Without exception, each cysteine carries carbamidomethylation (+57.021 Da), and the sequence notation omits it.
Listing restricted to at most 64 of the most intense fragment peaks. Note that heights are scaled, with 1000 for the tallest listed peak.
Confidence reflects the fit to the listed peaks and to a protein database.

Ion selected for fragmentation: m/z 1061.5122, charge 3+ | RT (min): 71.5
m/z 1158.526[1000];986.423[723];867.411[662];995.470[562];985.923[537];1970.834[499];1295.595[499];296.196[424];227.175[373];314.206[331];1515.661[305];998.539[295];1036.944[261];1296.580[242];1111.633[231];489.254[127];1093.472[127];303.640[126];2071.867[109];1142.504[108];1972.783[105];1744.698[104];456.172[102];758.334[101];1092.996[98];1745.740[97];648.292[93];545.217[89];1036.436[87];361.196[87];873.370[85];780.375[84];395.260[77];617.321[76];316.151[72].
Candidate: ILSVENDKVLTPEGGDGYHYQSYQQWR [0.99]
PTMs: none; Elemental formula: C142H208N38O46; Mass error: +1.3 ppm; Share of listed intensity explained: 86%; From protein: Levansucrase (ftf, P11701); Taxon: Streptococcus mutans
Ion assignments: 361.196 = y2, 489.254 = y3, 617.321 = y4, 780.375 = y5, 867.411 = y6, 995.470 = y7, 1158.526 = y8, 1295.595 = y9, 648.292 = y9^2, 1515.661 = y11, 758.334 = y11^2, 1970.834 = y16, 985.923 = y16^2, 2071.867 = y17, 1036.436 = y17^2, 1092.996 = y18^2, 1142.504 = y19^2, 227.175 = b2, 314.206 = b3, 998.539 = b9, 1111.633 = b10, 296.196 = b3-H2O, 395.260 = b4-H2O, 316.151 = int. SVE, 456.172 = int. PEGGD, 986.423 = y16^2 13C

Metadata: Sample: Streptococcus mutans serotype C. Proteins were digested with trypsin. These spectra were measured on Q Exactive HF.